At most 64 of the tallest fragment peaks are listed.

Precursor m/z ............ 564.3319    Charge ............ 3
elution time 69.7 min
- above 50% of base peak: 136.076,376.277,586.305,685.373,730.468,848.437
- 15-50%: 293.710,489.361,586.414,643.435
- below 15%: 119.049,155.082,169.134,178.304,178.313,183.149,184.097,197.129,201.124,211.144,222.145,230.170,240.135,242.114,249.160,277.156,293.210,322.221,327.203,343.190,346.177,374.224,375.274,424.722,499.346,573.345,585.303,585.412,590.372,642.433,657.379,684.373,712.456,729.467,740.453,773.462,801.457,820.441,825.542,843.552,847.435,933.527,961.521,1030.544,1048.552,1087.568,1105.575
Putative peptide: [TMT6plex]-GSPDVYLSGPIK[TMT6plex] - 99%
Mods: a TMT 6/10/11-plex tag on the N-terminus and a TMT 6/10/11-plex tag on K12 | Formula: C72[13C]8H129N15[15N]2O22 | Monoisotopic mass: 1689.9707 Da | Mass error: +1.9 ppm | Explained intensity: 91% | Cleavages seen: 9 of 11 | Measured neutral mass: 1689.974 Da
Marked peaks: 136.08 is imm. Y, 155.08 is internal-GP, 183.15 is internal-PI-CO, 201.12 is internal-LS, 211.14 is internal-PI, 230.17 is whole tag, 242.11 is internal-SGP, 249.16 is internal-YL-CO, 277.16 is internal-YL, 293.71 is y3++, 322.22 is y4++, 374.22 is b2, 376.28 is y1, 489.36 is y2, 586.31 is b4, 586.41 is y3, 643.44 is y4, 657.38 is a5, 685.37 is b5, 712.46 is y5-H2O, 730.47 is y5, 820.44 is a6, 825.54 is y6-H2O, 843.55 is y6, 848.44 is b6, 933.53 is a7, 961.52 is b7, 1030.54 is b8-H2O, 1048.55 is b8, 1087.57 is b9-H2O, 1105.58 is b9

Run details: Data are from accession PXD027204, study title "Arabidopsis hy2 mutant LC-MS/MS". organism=Arabidopsis thaliana. Experimental condition: strain: Col-4; material: seedlings; genotype: wild type; medium: half-strength Murashige and Skoog, 1% sucrose, agar; fraction: 5. Enzymatic digestion was performed using trypsin. Precursors were fragmented using HCD; instrument: Orbitrap Fusion Lumos.